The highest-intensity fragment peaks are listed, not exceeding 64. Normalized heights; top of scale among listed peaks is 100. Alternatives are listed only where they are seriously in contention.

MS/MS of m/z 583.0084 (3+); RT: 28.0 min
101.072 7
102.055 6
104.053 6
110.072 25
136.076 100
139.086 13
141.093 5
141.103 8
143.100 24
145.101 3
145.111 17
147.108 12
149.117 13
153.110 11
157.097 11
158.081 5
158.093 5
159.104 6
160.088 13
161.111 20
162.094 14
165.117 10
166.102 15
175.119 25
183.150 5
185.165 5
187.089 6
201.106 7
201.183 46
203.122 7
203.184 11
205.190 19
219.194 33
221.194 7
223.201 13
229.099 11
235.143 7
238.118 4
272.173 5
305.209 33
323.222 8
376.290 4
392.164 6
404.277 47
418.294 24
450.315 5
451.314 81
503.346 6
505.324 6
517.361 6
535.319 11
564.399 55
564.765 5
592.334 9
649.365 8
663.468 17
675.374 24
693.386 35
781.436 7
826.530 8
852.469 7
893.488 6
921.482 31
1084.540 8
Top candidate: (+304.21)-VMGTPMYVIK(+304.21) (99%)
Mods: an iTRAQ 8-plex tag on the N-terminus and an iTRAQ 8-plex tag on K10; Elemental formula: C66[13C]14H135N17[15N]2O19S2; Mass error: +0.0 ppm; Matched intensity: 49%; Bonds covered: 8 of 9; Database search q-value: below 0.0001; Organism: Acanthochromis polyacanthus; Measured neutral mass: 1746.003 Da
Explained peaks: 451.314 = y1+, 564.399 = y2+, 663.468 = y3+, 826.530 = y4+, 404.277 = b1+, 535.319 = b2+, 592.334 = b3+, 693.386 = b4+, 921.482 = b6+, 1084.540 = b7+, 675.374 = b4-H2O+, 893.488 = a6+, 201.106 = int(PM-CO), 229.099 = int(PM), 392.164 = int(PMY), 104.053 = Imm-M, 136.076 = Imm-Y, 305.209 = cleaved tag

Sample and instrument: Sample: Acanthochromis polyacanthus. Sample conditions: material: whole brain; time: juvenile, 5 weeks old; extract: protein, tryptic peptides, SCX fractionated; mixed channels: control and elevated CO2 (short-term, long-term, inter-generational) for sensitive and tolerant parental phenotypes. The digesting enzyme was trypsin. Data acquired on Q Exactive HF.